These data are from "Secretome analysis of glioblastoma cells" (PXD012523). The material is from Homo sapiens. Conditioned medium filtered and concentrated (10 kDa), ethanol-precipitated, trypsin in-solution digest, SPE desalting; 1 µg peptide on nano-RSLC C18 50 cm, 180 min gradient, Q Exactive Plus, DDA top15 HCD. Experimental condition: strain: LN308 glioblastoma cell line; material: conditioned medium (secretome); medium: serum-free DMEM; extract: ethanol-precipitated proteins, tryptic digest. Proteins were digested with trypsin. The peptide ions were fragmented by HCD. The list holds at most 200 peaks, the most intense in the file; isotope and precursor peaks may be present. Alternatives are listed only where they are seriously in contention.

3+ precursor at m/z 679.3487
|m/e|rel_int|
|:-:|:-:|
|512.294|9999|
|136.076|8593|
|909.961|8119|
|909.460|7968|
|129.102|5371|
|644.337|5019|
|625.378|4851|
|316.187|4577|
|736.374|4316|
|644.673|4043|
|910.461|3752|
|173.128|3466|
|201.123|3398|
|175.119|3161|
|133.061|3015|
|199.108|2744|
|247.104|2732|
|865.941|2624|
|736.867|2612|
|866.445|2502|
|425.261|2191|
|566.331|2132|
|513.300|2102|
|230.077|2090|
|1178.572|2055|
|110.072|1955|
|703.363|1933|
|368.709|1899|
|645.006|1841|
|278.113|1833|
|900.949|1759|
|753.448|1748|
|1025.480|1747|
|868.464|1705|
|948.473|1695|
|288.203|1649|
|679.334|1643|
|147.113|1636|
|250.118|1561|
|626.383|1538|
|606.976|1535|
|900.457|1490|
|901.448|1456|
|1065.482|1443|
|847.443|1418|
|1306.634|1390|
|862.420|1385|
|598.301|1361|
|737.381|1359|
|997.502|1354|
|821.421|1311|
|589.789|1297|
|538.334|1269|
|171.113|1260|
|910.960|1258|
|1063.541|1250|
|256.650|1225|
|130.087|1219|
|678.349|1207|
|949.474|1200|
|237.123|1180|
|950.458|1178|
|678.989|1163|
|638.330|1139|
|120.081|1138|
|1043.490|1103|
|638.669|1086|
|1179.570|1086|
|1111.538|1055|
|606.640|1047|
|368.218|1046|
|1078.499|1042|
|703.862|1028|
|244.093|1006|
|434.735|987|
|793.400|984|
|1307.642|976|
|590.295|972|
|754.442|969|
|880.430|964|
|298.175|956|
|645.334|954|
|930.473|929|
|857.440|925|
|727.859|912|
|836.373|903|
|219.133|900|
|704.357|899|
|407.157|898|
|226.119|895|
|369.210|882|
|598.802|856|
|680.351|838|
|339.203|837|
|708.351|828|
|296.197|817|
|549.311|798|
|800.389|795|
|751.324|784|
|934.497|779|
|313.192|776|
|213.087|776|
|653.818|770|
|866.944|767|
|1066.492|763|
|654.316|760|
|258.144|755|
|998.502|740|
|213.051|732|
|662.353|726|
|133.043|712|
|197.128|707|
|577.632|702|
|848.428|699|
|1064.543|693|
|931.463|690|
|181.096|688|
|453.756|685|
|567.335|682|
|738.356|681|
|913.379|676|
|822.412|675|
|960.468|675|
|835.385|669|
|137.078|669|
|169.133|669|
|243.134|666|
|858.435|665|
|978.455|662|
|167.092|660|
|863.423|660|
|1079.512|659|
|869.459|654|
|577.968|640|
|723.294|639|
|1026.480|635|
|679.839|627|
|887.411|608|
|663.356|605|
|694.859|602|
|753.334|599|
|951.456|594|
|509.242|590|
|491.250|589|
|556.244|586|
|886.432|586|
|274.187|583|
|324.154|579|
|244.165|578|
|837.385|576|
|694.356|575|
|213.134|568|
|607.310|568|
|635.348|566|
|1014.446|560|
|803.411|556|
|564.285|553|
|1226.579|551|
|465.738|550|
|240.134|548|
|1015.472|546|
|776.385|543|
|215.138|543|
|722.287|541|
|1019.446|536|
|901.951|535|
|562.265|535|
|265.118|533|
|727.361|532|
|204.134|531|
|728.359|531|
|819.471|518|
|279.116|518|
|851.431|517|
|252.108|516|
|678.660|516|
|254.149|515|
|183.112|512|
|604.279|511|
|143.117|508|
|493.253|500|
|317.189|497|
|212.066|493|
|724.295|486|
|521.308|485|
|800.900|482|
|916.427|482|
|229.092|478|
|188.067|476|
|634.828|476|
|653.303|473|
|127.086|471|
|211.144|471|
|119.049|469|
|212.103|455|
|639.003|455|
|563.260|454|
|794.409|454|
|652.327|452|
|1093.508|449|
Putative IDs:
1. (cam)-ISIEMHGTLEDQLSHLR: favoured, 70%
2. ISIEM(cam)HGTLEDQLSHLR: outside chance, 10%
3. anything else: outside chance, 20%
The peaks do not settle the modification site.
Protein: Alpha-actinin-1 (ACTN1, P12814)
Annotation, assuming the first: y4 (512.294), y5 (625.378), y1 (175.119), y3 (425.261), y4+i (513.300), H immonium (110.072), y12^2 (703.363), y6-17^2 (368.709), y7 (868.464), y2 (288.203), y5+i (626.383), y8 (997.502), b1 (171.113), y4^2 (256.650), y6-18^2 (368.218), y12^2+i (703.862), y7^2 (434.735), y12^2+2i (704.357), y6-17^2+i (369.210), y5^2 (313.192), b2 (258.144), y8+i (998.502), b16^2 (931.463), y12-18^2+i (694.859), y12-18^2 (694.356), y3^2 (213.134), b2-18 (240.134), y7-17 (851.431), a1 (143.117), y11^2 (634.828)